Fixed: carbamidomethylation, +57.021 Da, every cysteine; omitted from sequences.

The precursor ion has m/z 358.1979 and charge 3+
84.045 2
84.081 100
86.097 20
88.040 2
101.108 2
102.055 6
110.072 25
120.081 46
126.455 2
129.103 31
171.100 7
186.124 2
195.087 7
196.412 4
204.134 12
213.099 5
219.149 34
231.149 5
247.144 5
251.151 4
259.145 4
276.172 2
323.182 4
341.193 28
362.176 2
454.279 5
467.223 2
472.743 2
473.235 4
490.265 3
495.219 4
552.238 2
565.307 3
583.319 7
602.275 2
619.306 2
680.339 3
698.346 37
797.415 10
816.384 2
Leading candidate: KFVDELHGK
Confidence: 99%
Modified residues: none | Chemical formula: C49H77N13O14 | Monoisotopic mass: 1071.5713 Da | Error: +0.5 ppm | Source protein: alpha-glucosidase (SMACR_08660, A0A8S8ZKC9) | Organism: Sordaria macrospora | Measured neutral mass: 1071.572 Da
Fragment matches: 204.13 (y2); 341.19 (y3); 171.10 (y3^2); 454.28 (y4); 583.32 (y5); 698.35 (y6); 797.42 (y7); 472.74 (y8^2); 276.17 (b2); 490.27 (b4); 619.31 (b5); 129.10 (y1-18); 186.12 (y2-18); 323.18 (y3-18); 565.31 (y5-18); 680.34 (y6-18); 259.15 (b2-17); 473.24 (b4-17); 101.11 (a1); 195.09 (internal-HG); 219.15 (internal-FV-28); 247.14 (internal-FV); 251.15 (internal-LH); 495.22 (internal-DELH); 84.05 (imm E-18); 84.08 (imm K-17); 86.10 (imm L/I); 88.04 (imm D); 102.06 (imm E); 110.07 (imm H); 120.08 (imm F)

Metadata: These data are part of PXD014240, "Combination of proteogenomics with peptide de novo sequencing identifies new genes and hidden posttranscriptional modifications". The sample under study is from Sordaria macrospora. Recorded for this sample: strain: R19027 (wild type); genotype: wild type; genome: PRJNA391581; material: mycelium; time: 7 days; medium: BMM liquid medium; method: trypsin digestion, pH 8. Cleaved with trypsin.